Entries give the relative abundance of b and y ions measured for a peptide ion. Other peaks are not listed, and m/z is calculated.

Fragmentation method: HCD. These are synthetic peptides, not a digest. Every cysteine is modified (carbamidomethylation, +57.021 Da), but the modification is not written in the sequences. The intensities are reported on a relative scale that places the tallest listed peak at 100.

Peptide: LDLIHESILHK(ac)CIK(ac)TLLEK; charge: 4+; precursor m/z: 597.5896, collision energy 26
147.113 4 y1
229.118 14 b2
276.155 4 y2
342.202 3 b3
387.242 1 y6 2+
389.239 5 y3
501.266 1 b12 3+
502.324 5 y4
586.327 1 b10 2+
603.371 17 y5
608.852 4 y9 2+
629.345 2 b15 3+
645.024 27 y15 3+
671.380 1 b11 2+
677.382 4 y10 2+
682.719 12 y16 3+
720.413 40 y17 3+
733.924 3 y11 2+
751.395 8 b12 2+
758.756 100 y18 3+
773.477 9 y6
790.466 2 y12 2+
807.937 8 b13 2+
808.420 6 b7
833.982 7 y13 2+
886.561 2 y7
892.990 2 b14 2+
898.503 11 y14 2+
921.504 3 b8
943.514 3 b15 2+
967.032 9 y15 2+
1000.056 1 b16 2+
1023.574 2 y16 2+
1046.591 3 y8
1216.697 2 y9

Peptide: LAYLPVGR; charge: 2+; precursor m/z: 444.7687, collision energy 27
175.119 2 y1
185.128 24 b2
214.634 12 y4 2+
232.140 1 y2
271.176 2 y5 2+
331.209 1 y3
348.192 31 b3
428.262 100 y4
461.276 2 b4
541.346 25 y5
704.409 65 y6
775.446 20 y7

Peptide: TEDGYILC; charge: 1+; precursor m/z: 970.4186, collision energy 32
179.048 93 y1
231.098 40 b2
292.133 91 y2
346.124 43 b3
403.146 47 b4
405.217 13 y3
566.209 100 b5
679.293 34 b6

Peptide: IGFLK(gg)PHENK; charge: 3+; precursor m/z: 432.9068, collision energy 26
147.113 3 y1
171.113 10 b2
261.156 9 y2
318.181 6 b3
390.198 5 y3
433.728 13 y6 2+
490.270 23 y7 2+
527.257 3 y4
563.804 28 y8 2+
592.315 100 y9 2+
624.310 56 y5
866.448 17 y6
979.532 6 y7

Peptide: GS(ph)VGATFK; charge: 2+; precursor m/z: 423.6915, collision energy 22
147.113 18 y1
225.027 5 b2
294.181 5 y2
311.682 4 y6 2+
395.229 7 y3
466.266 5 y4
523.287 100 y5
622.356 14 y6

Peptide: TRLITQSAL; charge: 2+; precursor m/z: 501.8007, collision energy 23
132.102 62 y1
203.139 39 y2
258.156 6 b2
290.171 21 y3
357.219 9 b6 2+
400.735 41 b7 2+
436.253 44 b8 2+
484.324 49 b4
519.277 19 y5
585.372 30 b5
632.361 4 y6
713.430 66 b6
800.462 68 b7
871.500 100 b8

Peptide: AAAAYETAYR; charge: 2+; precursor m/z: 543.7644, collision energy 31
143.081 66 b2
175.119 8 y1
214.119 79 b3
285.156 19 b4
338.182 6 y2
401.690 6 y6 2+
409.219 10 y3
437.209 3 y7 2+
510.267 43 y4
639.310 64 y5
802.373 100 y6
873.410 63 y7
944.447 52 y8
1015.484 5 y9

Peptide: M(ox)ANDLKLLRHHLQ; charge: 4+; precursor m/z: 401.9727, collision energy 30
147.076 100 y1
219.080 6 b2
260.160 30 y2
386.580 70 y9 3+
397.219 15 y3
401.710 32 b7 2+
403.557 7 b10 3+
448.150 9 b4
458.777 92 y7 2+
462.937 7 y11 3+
486.616 5 y12 3+
522.825 86 y8 2+
536.303 9 b9 2+
604.832 22 b10 2+
636.880 11 y10 2+
803.464 6 y6
916.548 8 y7

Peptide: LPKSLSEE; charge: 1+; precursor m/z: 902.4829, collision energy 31
211.144 33 b2
277.103 6 y2
339.239 71 b3
364.135 12 y3
426.271 83 b4
539.355 84 b5
564.251 8 y5
626.387 62 b6
692.346 55 y6
755.430 72 b7
789.399 100 y7

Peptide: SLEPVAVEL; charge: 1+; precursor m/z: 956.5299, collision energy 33
132.102 2 y1
201.123 100 b2
261.145 20 y2
330.166 68 b3
360.213 8 y3
427.219 43 b4
431.250 6 y4
526.287 33 b5
530.318 2 y5
597.324 76 b6
627.371 59 y6
696.393 30 b7
756.414 2 y7
825.435 6 b8

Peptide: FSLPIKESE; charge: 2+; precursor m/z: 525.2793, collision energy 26
148.060 4 y1
235.108 19 b2
348.192 2 b3
351.687 19 y6 2+
408.229 17 y7 2+
492.230 8 y4
605.314 4 y5
702.367 100 y6
815.466 18 b7
902.498 12 b8

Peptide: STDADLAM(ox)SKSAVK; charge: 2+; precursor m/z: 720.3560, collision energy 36
147.113 61 y1
189.087 70 b2
246.181 29 y2
304.114 100 b3
317.218 13 y3
375.151 30 b4
404.250 43 y4
419.229 6 y8 2+
475.771 18 y9 2+
490.178 53 b5
532.345 25 y5
533.284 5 y10 2+
568.803 11 y11 2+
603.262 13 b6
619.377 53 y6
626.316 7 y12 2+
674.299 11 b7
676.840 5 y13 2+
766.413 43 y7
837.450 84 y8
950.534 41 y9
1065.561 39 y10
1136.598 10 y11
1251.625 14 y12

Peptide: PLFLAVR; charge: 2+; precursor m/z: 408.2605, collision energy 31
175.119 12 y1
211.144 23 b2
274.187 1 y2
345.224 9 y3
358.213 5 b3
458.309 22 y4
605.377 100 y5
718.461 47 y6

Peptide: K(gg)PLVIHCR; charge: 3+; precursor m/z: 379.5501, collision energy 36
175.119 28 y1
236.608 26 y3 2+
293.150 9 y4 2+
335.150 39 y2
340.198 5 b2
342.684 9 y5 2+
399.226 10 y6 2+
447.753 10 y7 2+
453.282 16 b3
472.209 85 y3
552.350 8 b4
585.293 91 y4
684.361 100 y5
797.445 52 y6
894.498 25 y7